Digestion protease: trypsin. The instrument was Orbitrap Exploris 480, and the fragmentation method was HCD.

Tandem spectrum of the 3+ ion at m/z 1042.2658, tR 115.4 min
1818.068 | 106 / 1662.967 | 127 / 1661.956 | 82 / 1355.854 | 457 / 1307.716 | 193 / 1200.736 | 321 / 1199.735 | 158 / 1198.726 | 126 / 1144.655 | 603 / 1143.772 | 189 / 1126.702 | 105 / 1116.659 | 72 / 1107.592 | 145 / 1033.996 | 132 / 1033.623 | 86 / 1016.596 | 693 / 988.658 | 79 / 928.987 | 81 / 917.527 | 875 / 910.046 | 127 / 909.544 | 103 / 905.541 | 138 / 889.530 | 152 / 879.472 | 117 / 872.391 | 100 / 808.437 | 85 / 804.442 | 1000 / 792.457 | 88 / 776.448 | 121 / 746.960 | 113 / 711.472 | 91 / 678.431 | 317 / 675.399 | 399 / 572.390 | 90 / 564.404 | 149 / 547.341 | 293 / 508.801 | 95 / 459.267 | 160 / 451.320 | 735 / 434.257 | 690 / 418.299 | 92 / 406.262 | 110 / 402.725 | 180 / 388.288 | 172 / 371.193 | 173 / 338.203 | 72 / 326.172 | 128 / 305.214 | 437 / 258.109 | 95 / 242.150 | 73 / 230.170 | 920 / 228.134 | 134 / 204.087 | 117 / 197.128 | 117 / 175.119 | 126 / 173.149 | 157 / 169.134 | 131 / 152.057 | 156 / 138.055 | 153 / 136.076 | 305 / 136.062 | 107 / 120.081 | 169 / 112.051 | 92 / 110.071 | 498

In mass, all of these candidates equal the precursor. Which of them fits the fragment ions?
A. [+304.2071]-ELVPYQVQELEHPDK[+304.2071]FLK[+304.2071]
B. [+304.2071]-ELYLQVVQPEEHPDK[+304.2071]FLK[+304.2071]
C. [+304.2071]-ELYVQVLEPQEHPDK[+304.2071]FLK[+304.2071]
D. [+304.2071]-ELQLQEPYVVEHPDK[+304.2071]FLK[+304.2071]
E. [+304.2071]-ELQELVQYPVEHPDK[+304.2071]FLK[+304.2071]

It is E, [+304.2071]-ELQELVQYPVEHPDK[+304.2071]FLK[+304.2071].

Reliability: 0.99
Peak annotations: 110.071 imm H | 120.081 imm F | 136.076 imm Y | 169.134 internal PV-CO | 197.128 internal PV | 228.134 internal VQ | 242.150 internal LQ | 258.109 internal QE | 305.214 intact tag | 326.172 internal PVE | 371.193 internal LQE | 406.262 a1 | 434.257 b1 | 451.320 y1 | 547.341 b2 | 564.404 y2 | 572.390 y4++ | 675.399 b3 | 678.431 y6++ | 711.472 y3 | 746.960 y7++ | 776.448 a4 | 792.457 internal PDK[+304.2071]F | 804.442 b4 | 889.530 a5 | 905.541 internal PDK[+304.2071]FL | 909.544 y10++ | 910.046 y10++ iso1 | 917.527 b5 | 1016.596 b6 | 1116.659 a7 | 1143.772 y4 | 1144.655 b7 | 1307.716 b8 | 1355.854 y6 | 1818.068 y10